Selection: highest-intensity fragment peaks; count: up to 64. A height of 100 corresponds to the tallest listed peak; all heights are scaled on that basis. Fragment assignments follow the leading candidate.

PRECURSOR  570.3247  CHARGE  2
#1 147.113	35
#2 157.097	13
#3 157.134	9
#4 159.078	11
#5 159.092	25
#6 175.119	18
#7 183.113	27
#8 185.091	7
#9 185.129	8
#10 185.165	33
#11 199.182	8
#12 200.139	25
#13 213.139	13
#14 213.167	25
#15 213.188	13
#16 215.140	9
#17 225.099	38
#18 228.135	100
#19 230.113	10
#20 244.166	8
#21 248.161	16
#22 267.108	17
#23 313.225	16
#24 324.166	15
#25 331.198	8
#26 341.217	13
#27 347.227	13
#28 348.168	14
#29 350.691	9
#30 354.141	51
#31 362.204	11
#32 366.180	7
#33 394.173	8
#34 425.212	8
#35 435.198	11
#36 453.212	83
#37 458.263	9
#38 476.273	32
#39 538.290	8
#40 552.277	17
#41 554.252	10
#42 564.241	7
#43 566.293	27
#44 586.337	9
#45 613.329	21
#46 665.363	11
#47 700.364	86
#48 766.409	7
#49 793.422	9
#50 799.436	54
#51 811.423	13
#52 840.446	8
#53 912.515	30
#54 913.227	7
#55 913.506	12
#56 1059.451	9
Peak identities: 228.135 b3 | 700.364 y6 | 453.212 internal VSHE | 799.436 y7 | 354.141 internal SHE | 225.099 internal SH | 147.113 y1 | 476.273 y4 | 912.515 y8 | 200.139 a3 | 613.329 y5 | 267.108 internal HE | 313.225 a4 | 248.161 y2 | 324.166 internal VSH | 348.168 internal HEV-18 | 347.227 y3 | 341.217 b4 | 157.097 internal GV | 458.263 y4-18 | 793.422 b8 | 366.180 internal HEV
Match: AGVLVSHEVTK - 99%
Modifications: none
Calculated mass: 1138.6346 Da
Precursor mass error: +0.2 ppm
Intensity explained: 62%
Backbone bonds with an ion: 8 of 10
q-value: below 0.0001

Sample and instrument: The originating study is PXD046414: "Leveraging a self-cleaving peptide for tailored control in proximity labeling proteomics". Species: Homo sapiens. Recorded for this sample: material: cells; extract: streptavidin pull-down of biotinylated proteins. Enzyme used for proteolysis: trypsin. Instrument | Q Exactive HF. The peak lists were processed by MaxQuant, which moves fragments of known charge to their 1+ m/z.